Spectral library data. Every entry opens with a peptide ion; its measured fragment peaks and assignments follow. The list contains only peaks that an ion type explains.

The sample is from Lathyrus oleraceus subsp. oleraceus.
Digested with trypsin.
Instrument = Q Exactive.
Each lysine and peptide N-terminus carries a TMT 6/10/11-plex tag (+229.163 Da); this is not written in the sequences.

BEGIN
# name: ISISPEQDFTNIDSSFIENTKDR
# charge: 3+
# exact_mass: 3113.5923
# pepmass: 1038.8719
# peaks
peak(120.081, 40) [F immonium]
peak(157.099, 4) [internal-SP-CO]
peak(173.128, 3) [internal-SI-CO]
peak(175.119, 29) [y1]
peak(185.092, 4) [internal-SP]
peak(199.108, 9) [internal-PE-CO]
peak(200.139, 6) [internal-NI-CO]
peak(201.123, 3) [internal-SI]
peak(216.097, 6) [internal-TN]
peak(221.128, 3) [internal-FT-CO]
peak(227.103, 23) [internal-PE]
peak(228.134, 3) [internal-NI]
peak(230.170, 83) [tag ion]
peak(235.107, 8) [internal-SF]
peak(240.098, 3) [internal-EQ-H2O]
peak(244.093, 10) [internal-QD]
peak(249.123, 3) [internal-FT]
peak(258.108, 3) [internal-EQ]
peak(263.102, 3) [internal-DF]
peak(290.145, 4) [y2]
peak(314.134, 3) [internal-SPE]
peak(315.259, 32) [a1]
peak(343.254, 43) [b1]
peak(346.140, 4) [internal-DFT-H2O]
peak(355.161, 20) [internal-PEQ]
peak(364.150, 3) [internal-DFT]
peak(391.162, 3) [internal-QDF]
peak(402.291, 8) [a2]
peak(412.276, 10) [b2-H2O]
peak(430.286, 62) [b2]
peak(470.188, 31) [internal-PEQD]
peak(515.375, 20) [a3]
peak(525.359, 8) [b3-H2O]
peak(543.370, 44) [b3]
peak(602.406, 10) [a4]
peak(612.392, 19) [b4-H2O]
peak(617.256, 3) [internal-PEQDF]
peak(626.348, 3) [y8^2]
peak(629.397, 3) [y3-H2O]
peak(630.402, 100) [b4]
peak(647.405, 4) [y3]
peak(748.449, 4) [y4]
peak(828.505, 8) [a6]
peak(845.469, 4) [y5-NH3]
peak(856.497, 32) [b6]
peak(862.494, 21) [y5]
peak(974.515, 6) [y6-NH3]
peak(984.554, 13) [b7]
peak(991.539, 13) [y6]
peak(1008.514, 3) [y15^2]
peak(1099.583, 41) [b8]
peak(1104.628, 13) [y7]
peak(1246.651, 4) [b9]
peak(1251.688, 7) [y8]
peak(1338.721, 10) [y9]
peak(1407.737, 7) [y10-H2O]
peak(1425.753, 50) [y10]
peak(1461.743, 4) [b11]
peak(1523.762, 3) [y11-NH3]
peak(1540.786, 14) [y11]
peak(1767.916, 5) [y13]
peak(2485.212, 6) [y19]
END
Confidence in the match: very high

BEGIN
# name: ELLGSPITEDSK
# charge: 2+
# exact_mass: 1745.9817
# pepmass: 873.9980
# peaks
peak(183.149, 8) [internal-PI-CO]
peak(211.144, 4) [internal-PI]
peak(230.170, 94) [tag ion]
peak(312.191, 4) [internal-PIT]
peak(331.217, 34) [a1]
peak(355.198, 2) [internal-LGSP]
peak(359.212, 100) [b1]
peak(376.276, 16) [y1]
peak(444.302, 23) [a2]
peak(463.308, 78) [y2]
peak(472.297, 78) [b2]
peak(557.385, 8) [a3]
peak(561.310, 2) [y3-NH3]
peak(578.334, 19) [y3]
peak(585.381, 45) [b3]
peak(642.402, 41) [b4]
peak(701.440, 27) [a5]
peak(707.379, 10) [y4]
peak(711.424, 15) [b5-H2O]
peak(729.434, 36) [b5]
peak(808.423, 30) [y5]
peak(826.489, 4) [b6]
peak(921.508, 6) [y6]
peak(939.574, 5) [b7]
peak(1018.561, 34) [y7]
peak(1105.595, 7) [y8]
peak(1162.619, 23) [y9]
peak(1275.696, 5) [y10]
peak(1284.687, 9) [b10]
peak(1388.793, 3) [y11]
peak(1746.984, 29) [precursor]
END
Confidence in the match: very high